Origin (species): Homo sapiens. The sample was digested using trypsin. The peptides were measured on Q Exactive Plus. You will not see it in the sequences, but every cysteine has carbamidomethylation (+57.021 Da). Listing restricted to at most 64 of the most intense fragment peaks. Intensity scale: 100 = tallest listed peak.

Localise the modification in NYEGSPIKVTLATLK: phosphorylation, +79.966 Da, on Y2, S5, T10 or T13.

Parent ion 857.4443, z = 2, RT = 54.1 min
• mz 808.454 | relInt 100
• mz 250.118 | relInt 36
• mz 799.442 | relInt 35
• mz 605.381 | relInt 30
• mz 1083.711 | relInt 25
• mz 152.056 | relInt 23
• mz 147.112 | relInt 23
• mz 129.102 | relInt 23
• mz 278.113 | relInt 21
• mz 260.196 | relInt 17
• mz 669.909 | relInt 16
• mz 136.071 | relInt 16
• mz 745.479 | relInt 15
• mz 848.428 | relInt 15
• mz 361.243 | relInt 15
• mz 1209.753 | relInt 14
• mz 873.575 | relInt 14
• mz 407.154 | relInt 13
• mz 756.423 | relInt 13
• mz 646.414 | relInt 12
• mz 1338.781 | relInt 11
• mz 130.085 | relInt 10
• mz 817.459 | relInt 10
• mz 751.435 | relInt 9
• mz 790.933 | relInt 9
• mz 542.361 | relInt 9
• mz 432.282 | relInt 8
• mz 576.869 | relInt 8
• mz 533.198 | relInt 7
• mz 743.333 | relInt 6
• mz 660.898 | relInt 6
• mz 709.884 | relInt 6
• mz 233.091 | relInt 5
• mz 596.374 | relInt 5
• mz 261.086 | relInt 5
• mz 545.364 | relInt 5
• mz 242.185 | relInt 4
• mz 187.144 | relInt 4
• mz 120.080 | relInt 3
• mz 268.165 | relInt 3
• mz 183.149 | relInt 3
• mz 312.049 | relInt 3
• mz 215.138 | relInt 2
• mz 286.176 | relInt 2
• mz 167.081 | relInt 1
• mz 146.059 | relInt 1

Position of the modification: S5. Written out: NYEGS[+79.9663]PIKVTLATLK. The ions b2 at 278.113 and b3 at 407.154 fit S5 and not Y2. Looking at y7 at 745.479, y8 at 873.575 and y10 at 1083.711, the match is with S5, not with T10. A modification at S5 accounts for y3 at 361.243, y7 at 745.479 and y10 at 1083.711, whereas one at T13 does not.

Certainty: 0.99
Peak identities: 129.102 = y1-H2O, 130.085 = y1-NH3, 147.112 = y1, 187.144 = int. TL-CO, 215.138 = int. TL, 242.185 = y2-H2O, 250.118 = a2, 260.196 = y2, 261.086 = b2-NH3, 268.165 = int. TLA-H2O, 278.113 = b2, 286.176 = int. TLA, 361.243 = y3, 407.154 = b3, 432.282 = y4, 533.198 = b5-H3PO4, 542.361 = y10 2+, 545.364 = y5, 576.869 = y11-H3PO4 2+, 605.381 = y12-H3PO4 2+, 646.414 = y6, 709.884 = y13-H2O 2+, 743.333 = b7-H3PO4, 745.479 = y7, 751.435 = y14-H3PO4 2+, 808.454 = p-H3PO4 2+, 873.575 = y8, 1083.711 = y10, 1209.753 = y12-H3PO4